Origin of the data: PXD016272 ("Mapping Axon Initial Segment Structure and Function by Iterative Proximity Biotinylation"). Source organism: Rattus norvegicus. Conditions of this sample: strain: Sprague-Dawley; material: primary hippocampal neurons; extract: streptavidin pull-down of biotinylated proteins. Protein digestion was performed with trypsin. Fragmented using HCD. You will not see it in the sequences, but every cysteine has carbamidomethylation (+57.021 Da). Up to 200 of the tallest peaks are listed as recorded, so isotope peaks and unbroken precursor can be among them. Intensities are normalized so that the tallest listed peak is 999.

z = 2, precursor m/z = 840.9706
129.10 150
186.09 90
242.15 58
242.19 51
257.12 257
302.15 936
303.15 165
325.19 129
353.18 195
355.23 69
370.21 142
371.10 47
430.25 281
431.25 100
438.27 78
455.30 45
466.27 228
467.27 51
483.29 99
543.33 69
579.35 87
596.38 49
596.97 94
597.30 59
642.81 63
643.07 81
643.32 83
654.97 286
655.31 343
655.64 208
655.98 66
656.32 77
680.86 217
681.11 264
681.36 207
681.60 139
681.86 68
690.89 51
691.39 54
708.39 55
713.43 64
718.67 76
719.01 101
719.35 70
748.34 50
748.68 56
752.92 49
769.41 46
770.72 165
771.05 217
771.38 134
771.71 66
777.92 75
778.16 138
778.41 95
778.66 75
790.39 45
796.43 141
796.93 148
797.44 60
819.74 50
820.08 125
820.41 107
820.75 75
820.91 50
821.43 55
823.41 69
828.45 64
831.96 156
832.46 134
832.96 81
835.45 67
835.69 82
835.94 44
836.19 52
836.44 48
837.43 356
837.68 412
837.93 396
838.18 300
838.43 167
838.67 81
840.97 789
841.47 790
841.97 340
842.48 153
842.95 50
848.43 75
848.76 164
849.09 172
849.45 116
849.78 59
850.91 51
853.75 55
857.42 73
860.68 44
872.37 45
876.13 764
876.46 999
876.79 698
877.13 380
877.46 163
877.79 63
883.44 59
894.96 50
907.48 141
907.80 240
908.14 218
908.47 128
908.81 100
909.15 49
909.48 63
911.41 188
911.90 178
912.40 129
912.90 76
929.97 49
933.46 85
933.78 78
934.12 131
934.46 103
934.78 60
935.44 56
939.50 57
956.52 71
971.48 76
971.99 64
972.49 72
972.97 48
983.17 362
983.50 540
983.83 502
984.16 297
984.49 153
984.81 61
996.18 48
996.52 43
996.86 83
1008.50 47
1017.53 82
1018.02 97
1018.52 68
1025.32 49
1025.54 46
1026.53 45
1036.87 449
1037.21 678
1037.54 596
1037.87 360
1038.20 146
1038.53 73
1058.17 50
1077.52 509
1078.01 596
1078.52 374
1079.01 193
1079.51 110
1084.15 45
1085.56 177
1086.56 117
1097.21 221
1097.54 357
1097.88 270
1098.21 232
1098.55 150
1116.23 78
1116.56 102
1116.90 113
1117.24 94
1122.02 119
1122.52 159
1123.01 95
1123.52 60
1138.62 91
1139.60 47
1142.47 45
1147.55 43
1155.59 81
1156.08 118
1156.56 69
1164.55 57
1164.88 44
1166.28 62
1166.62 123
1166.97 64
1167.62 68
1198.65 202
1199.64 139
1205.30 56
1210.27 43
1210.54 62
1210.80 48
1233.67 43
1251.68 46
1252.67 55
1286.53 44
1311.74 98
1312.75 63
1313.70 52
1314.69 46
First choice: QGALLLEQDGIIKPW
ID confidence: very strong
PTMs: none; Formula: C78H125N19O22; Calculated monoisotopic mass: 1679.9247 Da; Explained intensity: 21%; Bond coverage: 11 of 14; From protein: Bifunctional ligase/repressor BirA (birA, P06709); Species: Escherichia coli
Assigned peaks: 186.09 is b(2), 257.12 is b(3), 302.15 is y(2), 303.15 is y(2) 13C, 353.18 is b(4)-17, 370.21 is b(4), 430.25 is y(3), 431.25 is y(3) 13C, 455.30 is a(5), 466.27 is b(5)-17, 467.27 is b(5)-17 13C, 483.29 is b(5), 543.33 is y(4), 579.35 is b(6)-17, 596.38 is b(6), 708.39 is b(7)-17, 713.43 is y(6), 831.96 is prec-18^2, 832.46 is prec-18^2 13C, 832.96 is prec-18^2 13C2, 840.97 is prec^2, 841.47 is prec^2 13C, 841.97 is prec^2 13C2, 842.48 is prec^2 13C3, 939.50 is y(8)-17, 956.52 is y(8), 1008.50 is b(10)-17, 1025.54 is b(10), 1085.56 is y(9), 1086.56 is y(9) 13C, 1138.62 is b(11), 1198.65 is y(10), 1251.68 is b(12), 1311.74 is y(11)